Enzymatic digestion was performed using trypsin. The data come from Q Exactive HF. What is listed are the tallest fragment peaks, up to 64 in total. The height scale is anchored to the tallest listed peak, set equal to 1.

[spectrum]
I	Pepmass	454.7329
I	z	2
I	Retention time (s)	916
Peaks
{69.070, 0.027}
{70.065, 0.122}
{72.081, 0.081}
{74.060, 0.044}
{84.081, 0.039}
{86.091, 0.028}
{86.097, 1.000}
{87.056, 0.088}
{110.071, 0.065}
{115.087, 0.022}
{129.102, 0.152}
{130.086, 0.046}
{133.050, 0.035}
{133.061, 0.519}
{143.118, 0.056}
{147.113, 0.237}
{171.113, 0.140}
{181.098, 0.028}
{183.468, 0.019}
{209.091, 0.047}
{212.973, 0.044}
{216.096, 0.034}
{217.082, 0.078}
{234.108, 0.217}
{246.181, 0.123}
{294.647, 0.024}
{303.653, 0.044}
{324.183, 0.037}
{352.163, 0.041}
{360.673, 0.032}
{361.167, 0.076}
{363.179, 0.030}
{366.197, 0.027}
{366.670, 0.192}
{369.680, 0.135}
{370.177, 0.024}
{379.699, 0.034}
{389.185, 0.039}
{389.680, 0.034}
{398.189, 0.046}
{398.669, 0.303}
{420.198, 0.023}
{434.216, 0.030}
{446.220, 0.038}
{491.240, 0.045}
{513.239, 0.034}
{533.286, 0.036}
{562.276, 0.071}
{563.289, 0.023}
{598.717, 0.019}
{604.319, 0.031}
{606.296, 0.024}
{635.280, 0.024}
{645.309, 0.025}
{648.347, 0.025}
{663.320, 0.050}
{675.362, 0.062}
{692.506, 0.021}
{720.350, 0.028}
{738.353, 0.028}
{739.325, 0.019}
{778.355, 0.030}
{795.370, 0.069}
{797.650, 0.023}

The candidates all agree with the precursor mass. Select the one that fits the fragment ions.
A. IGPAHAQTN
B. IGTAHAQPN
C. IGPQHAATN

C. b and y ion matches: 8 for A, 6 for B and 11 for C.

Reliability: confident, 99%
Marked peaks: 70.065 [Imm-P], 74.060 [Imm-T], 86.097 [Imm-L/I], 87.056 [Imm-N], 110.071 [Imm-H], 133.061 [y1], 143.118 [a2], 171.113 [b2], 216.096 [y2-H2O], 217.082 [y2-NH3], 234.108 [y2], 360.673 [y7-H2O(2+)], 361.167 [y7-NH3(2+)], 363.179 [int PQH], 369.680 [y7(2+)], 379.699 [b8-H2O(2+)], 389.185 [y8-H2O(2+)], 389.680 [y8-NH3(2+)], 398.189 [y8(2+)], 420.198 [int GPQH], 434.216 [int PQHA], 446.220 [p-NH3(2+)], 513.239 [y5], 533.286 [b5], 604.319 [b6], 606.296 [int PQHAAT], 675.362 [b7], 720.350 [y7-H2O], 738.353 [y7], 778.355 [y8-NH3], 795.370 [y8]